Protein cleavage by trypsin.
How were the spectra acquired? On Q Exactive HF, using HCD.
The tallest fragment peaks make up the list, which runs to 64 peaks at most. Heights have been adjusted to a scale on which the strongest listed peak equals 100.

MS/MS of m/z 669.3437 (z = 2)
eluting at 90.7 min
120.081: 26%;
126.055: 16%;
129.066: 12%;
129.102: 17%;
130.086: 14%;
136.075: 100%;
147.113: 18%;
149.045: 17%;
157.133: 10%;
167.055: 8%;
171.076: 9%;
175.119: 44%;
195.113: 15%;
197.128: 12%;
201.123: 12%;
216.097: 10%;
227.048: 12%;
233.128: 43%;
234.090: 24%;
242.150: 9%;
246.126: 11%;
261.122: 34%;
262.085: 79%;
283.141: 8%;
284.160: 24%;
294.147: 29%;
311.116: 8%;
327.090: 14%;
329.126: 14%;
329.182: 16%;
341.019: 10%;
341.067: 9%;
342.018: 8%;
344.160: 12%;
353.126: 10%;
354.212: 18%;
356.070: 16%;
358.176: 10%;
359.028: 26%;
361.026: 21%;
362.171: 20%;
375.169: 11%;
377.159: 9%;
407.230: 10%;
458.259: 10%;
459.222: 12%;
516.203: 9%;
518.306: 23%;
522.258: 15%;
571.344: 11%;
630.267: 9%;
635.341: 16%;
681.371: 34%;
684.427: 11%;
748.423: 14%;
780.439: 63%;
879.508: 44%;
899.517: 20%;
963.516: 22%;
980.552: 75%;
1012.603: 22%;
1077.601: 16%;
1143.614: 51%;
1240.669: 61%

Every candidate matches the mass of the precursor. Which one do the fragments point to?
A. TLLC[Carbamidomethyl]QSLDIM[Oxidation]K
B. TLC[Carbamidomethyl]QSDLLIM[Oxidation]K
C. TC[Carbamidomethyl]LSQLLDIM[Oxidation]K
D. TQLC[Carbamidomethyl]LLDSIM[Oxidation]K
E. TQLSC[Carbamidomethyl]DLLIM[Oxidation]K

Choose C, TC[Carbamidomethyl]LSQLLDIM[Oxidation]K. b and y ions that find a matching peak: 5 for A, 6 for B, 9 for C, 3 for D and 4 for E.

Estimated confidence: 99%
Fragment matches:
b2	262.085
y2	294.147
a2	234.090
y9-CH4SO	1012.603
y8	963.516
y8-CH4SO	899.517
y1	147.113
y1-H2O	129.102
y5	635.341
y4	522.258
y1-NH3	130.086
y6	748.423
b3	375.169
y6-CH4SO	684.427
y5-CH4SO	571.344
y3	407.230
y4-CH4SO	458.259
Further peaks fit a co-eluting peptide: PPYTVVYFPVR, charge 2, m/z 669.36; its peaks: y1 175.119, b2 195.113, b3 358.176, b4 459.222, y4 518.306, y5 681.371, y6 780.439, y7 879.508, y8 980.552, y9 1143.614, y10 1240.669